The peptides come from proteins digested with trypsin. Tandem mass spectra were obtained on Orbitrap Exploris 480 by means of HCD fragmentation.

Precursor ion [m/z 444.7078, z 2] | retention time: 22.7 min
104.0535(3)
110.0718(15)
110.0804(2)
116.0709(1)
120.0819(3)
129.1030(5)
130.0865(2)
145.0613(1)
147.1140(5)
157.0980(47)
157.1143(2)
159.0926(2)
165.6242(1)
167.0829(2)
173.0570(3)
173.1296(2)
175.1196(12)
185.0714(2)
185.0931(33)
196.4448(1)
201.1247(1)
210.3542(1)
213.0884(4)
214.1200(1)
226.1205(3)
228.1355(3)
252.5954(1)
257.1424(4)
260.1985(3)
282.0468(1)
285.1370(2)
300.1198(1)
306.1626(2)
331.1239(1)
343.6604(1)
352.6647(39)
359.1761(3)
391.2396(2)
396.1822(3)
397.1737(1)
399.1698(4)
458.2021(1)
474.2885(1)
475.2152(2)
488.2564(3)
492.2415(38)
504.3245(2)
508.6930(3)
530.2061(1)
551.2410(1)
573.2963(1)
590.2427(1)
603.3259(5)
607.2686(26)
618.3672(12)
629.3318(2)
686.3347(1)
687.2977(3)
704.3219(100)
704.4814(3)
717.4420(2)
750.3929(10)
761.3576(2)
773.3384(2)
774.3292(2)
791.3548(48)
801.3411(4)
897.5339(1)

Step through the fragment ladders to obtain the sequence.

The 2+ precursor at m/z 444.7078 corresponds to a neutral mass of 887.401 Da.

Here is the y series, read from the C-terminus and starting from water plus a proton (19.018):
y1 175.1196: +156.1018 = R
y2 306.1626: +131.0430 = M
y3 492.2415: +186.0789 = W
y4 607.2686: +115.0271 = D
y5 704.3219: +97.0533 = P
y6 791.3548: +87.0329 = S
From the final y ion to the whole peptide (MH+): 97.05 = P

b ions, from the N-terminus, starting at a proton (1.007):
b2 185.0931: +184.0858 = a gap that fits P + S (order open)
b4 397.1737: +212.0806 = a gap that fits D + P (order open)
Going from the last b ion to the whole peptide (MH+ minus water): 473.22 = an unread stretch

The peptide in the match is PSPDWMR, at 887.396 Da by calculation.

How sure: 0.99
Ions assigned: 104.0535 -> imm(M); 157.0980 -> a2; 159.0926 -> imm(W); 167.0829 -> b2-H2O; 175.1196 -> y1; 185.0931 -> b2; 213.0884 -> internal PD; 300.1198 -> internal SPD; 306.1626 -> y2; 343.6604 -> y5-H2O^2+; 352.6647 -> y5^2+; 396.1822 -> y6^2+; 397.1737 -> b4; 399.1698 -> internal PDW; 475.2152 -> y3-NH3; 492.2415 -> y3; 530.2061 -> internal PDWM; 590.2427 -> y4-NH3; 607.2686 -> y4; 687.2977 -> y5-NH3; 704.3219 -> y5; 773.3384 -> y6-H2O; 774.3292 -> y6-NH3; 791.3548 -> y6